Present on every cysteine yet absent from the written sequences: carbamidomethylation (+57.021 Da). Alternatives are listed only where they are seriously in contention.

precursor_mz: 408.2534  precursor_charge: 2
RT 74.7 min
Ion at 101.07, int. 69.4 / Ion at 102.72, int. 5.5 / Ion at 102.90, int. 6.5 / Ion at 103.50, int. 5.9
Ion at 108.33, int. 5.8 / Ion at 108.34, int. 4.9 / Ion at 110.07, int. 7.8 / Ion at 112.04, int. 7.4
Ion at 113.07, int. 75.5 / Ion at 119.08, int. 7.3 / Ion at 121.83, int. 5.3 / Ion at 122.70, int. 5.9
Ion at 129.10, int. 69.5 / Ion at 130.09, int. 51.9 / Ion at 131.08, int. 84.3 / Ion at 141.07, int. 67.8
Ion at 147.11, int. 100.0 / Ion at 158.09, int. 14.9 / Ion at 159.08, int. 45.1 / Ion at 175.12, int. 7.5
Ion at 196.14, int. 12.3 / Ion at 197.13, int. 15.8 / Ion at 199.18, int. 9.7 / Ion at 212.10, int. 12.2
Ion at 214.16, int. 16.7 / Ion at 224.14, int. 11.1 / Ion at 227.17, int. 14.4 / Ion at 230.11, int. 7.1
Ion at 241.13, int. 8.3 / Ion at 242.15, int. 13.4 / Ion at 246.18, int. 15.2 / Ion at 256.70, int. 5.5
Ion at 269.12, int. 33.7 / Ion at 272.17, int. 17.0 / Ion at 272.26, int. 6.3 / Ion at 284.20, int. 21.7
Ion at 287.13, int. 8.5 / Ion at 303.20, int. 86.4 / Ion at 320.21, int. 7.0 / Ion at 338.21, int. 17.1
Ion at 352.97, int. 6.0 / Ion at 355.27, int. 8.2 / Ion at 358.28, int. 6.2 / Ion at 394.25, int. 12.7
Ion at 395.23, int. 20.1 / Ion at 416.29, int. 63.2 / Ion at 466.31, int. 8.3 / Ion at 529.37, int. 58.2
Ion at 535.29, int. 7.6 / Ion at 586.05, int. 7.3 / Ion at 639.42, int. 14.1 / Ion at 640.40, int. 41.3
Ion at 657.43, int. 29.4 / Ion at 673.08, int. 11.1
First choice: GTQLLGVK
Certainty: firm
Next best: n/a
Molecular formula: C36H66N10O11; Error: +1.2 ppm; Share of listed intensity explained: 72%; From protein: Aconitate hydratase (acnA_2, A0ABR4RDX1); Residues: 792-799; Protein's organism: Bordetella bronchiseptica; Precursor neutral mass: 814.492 Da; Order not fixed by the main ion series: G1-T2
Identified fragments: 147.11 (y1+ +K); 246.18 (y2+ +V); 303.20 (y3+ +G); 416.29 (y4+ +L); 529.37 (y5+ +L); 657.43 (y6+ +Q); 159.08 (b2+ +GT); 287.13 (b3+ +Q); 129.10 (y1-H2O+); 130.09 (y1-NH3+); 640.40 (y6-NH3+); 141.07 (b2-H2O+); 269.12 (b3-H2O+); 131.08 (a2+); 199.18 (LL-CO internal); 212.10 (TQ-H2O internal); 214.16 (QL-CO internal); 227.17 (LL internal); 230.11 (TQ internal); 242.15 (QL internal); 284.20 (LLG internal); 101.07 (immonium Q)

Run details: The sample was prepared from Bordetella bronchiseptica. Peptides were produced with trypsin as the protease. Mass spectrometer: Q Exactive.